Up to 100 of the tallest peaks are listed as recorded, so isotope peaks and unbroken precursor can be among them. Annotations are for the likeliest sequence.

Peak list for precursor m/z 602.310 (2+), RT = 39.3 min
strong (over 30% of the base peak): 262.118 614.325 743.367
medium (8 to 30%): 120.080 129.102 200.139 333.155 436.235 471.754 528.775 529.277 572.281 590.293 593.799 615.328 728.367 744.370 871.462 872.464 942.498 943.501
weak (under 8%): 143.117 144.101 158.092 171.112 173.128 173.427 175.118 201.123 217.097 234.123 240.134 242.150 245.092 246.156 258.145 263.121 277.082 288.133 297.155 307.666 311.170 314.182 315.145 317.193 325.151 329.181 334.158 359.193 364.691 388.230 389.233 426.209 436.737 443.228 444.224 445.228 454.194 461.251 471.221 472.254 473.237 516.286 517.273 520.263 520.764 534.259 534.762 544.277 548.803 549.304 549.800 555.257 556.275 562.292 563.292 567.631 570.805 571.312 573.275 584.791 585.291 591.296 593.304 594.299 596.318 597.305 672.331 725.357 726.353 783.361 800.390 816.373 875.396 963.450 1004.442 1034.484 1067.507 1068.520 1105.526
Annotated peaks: 614.33 -> y6 | 743.37 -> y7 | 262.12 -> b2 | 615.33 -> y6 M+1 | 590.29 -> b5 | 871.46 -> y8 | 744.37 -> y7 M+1 | 471.75 -> y9^2 | 942.50 -> y9 | 333.16 -> b3 | 200.14 -> int(AK) | 528.78 -> y10^2 | 120.08 -> immonium F | 872.46 -> y8 M+1 | 593.80 -> prec-NH3^2 | 943.50 -> y9 M+1 | 436.24 -> y8^2 | 572.28 -> b5-H2O | 529.28 -> y10^2 M+1 | 472.25 -> y9^2 M+1 | 388.23 -> y4 | 591.30 -> b5 M+1 | 461.25 -> b4 | 175.12 -> y1 | 245.09 -> b2-NH3 | 594.30 -> prec-NH3^2 M+1 | 593.30 -> prec-H2O^2 | 725.36 -> y7-H2O | 329.18 -> int(AKE) | 436.74 -> y8^2 M+1 | 263.12 -> b2 M+1 | 443.23 -> int(NAKE) | 520.26 -> y10-NH3^2 | 334.16 -> b3 M+1 | 517.27 -> y5 | 240.13 -> int(KE-H2O) | 234.12 -> a2 | 317.19 -> y3 | 315.15 -> b3-H2O | 246.16 -> y2 | 311.17 -> int(AKE-H2O) | 307.67 -> y6^2 | 520.76 -> y10-NH3^2 M+1 | 314.18 -> int(NAK) | 258.15 -> int(KE) | 471.22 -> b9-NH3^2 | 389.23 -> y4 M+1 | 158.09 -> y1-NH3 | 596.32 -> y6-H2O
Proposed sequence: FNAKEPEAAAR (99%)
Mods: none; Formula: C52H82N16O17; Backbone bonds with an ion: 10 of 10; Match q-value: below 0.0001; Protein match: NADPH-dependent butanol dehydrogenase (adh, C0D5Y6); Precursor neutral mass: 1202.605 Da

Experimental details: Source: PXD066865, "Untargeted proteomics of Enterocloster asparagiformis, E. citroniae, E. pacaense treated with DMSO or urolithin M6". Sample conditions: material: cell lysate; treatment: vehicle (DMSO); time: 4 h. Cleaved with trypsin. Data acquired on Orbitrap Fusion.